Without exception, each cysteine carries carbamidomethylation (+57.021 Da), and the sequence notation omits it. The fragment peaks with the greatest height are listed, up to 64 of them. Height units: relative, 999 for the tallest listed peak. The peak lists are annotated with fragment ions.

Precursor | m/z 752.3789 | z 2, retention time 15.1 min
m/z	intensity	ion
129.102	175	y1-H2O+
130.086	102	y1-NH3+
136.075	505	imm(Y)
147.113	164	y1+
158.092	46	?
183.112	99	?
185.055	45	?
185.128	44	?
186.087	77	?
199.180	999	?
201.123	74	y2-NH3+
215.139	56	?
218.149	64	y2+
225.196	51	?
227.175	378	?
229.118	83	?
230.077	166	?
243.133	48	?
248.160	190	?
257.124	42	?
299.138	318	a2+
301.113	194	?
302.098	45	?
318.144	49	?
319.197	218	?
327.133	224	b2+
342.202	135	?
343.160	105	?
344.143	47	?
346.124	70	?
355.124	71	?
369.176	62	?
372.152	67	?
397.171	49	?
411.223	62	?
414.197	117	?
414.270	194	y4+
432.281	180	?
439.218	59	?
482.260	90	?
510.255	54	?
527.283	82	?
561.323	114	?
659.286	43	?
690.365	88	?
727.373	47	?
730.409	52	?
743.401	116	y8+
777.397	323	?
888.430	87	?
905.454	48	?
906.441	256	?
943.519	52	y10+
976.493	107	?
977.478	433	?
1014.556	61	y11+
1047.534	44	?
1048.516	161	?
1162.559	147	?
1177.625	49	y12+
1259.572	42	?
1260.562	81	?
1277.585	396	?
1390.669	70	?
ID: YYYATVGNGTPVAK
Confidence in the match: 0.99
Close rivals: n/a
Mods: none
Molecular formula: C70H102N16O21
Calculated mass: 1502.7405 Da
Error: +1.8 ppm
Explained intensity: 24%
Cleavages seen: 7 of 13
From protein: Glycine reductase complex component B subunit gamma (Selenoprotein PB gamma) (COPRO5265_0224, B5Y746)
Protein positions: 309-322
Precursor neutral mass: 1502.743 Da
Order not fixed by the main ion series: T5-V6, G7-T10, P11-V12

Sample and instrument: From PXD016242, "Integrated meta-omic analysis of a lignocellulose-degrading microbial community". Recorded for this sample: organism: SEM1b microbial consortium (Ruminiclostridium thermocellum, Coprothermobacter proteolyticus, Methanothermobacter thermautotrophicus and others); material: cells from culture; medium: spruce cellulose medium; time: 18 h. Protease used: trypsin. Mass spectrometer: Q Exactive. Fragmentation method: HCD.